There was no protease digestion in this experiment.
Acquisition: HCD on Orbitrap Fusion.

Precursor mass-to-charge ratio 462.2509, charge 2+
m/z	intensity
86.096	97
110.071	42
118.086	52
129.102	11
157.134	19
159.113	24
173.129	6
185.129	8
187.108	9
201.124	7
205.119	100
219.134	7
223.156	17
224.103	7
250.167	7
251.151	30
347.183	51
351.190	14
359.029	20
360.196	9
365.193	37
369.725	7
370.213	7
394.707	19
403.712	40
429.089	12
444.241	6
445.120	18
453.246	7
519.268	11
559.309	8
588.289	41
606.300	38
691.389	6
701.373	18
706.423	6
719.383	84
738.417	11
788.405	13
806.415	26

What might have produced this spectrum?
HLNPGSISV
Confidence: 99%
Close rivals: none

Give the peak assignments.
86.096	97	imm L/I
110.071	42	imm H
118.086	52	y1
129.102	11	?
157.134	19	?
159.113	24	?
173.129	6	internal-SI-CO
185.129	8	?
187.108	9	y2-H2O
201.124	7	internal-SI
205.119	100	y2
219.134	7	?
223.156	17	a2
224.103	7	?
250.167	7	?
251.151	30	b2
347.183	51	b3-H2O
351.190	14	b7-H2O^2
359.029	20	?
360.196	9	b7^2
365.193	37	b3
369.725	7	?
370.213	7	?
394.707	19	b8-H2O^2
403.712	40	b8^2
429.089	12	?
444.241	6	?
445.120	18	?
453.246	7	parent-H2O^2
519.268	11	b5
559.309	8	y6
588.289	41	b6-H2O
606.300	38	b6
691.389	6	a7
701.373	18	b7-H2O
706.423	6	?
719.383	84	b7
738.417	11	?
788.405	13	b8-H2O
806.415	26	b8

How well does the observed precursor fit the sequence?
The deviation from the calculated m/z of 462.2509 is 0.0 ppm.

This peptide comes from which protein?
Ewing's tumor-associated antigen 1 (ETAA1, Q9NY74), residues 694 to 702.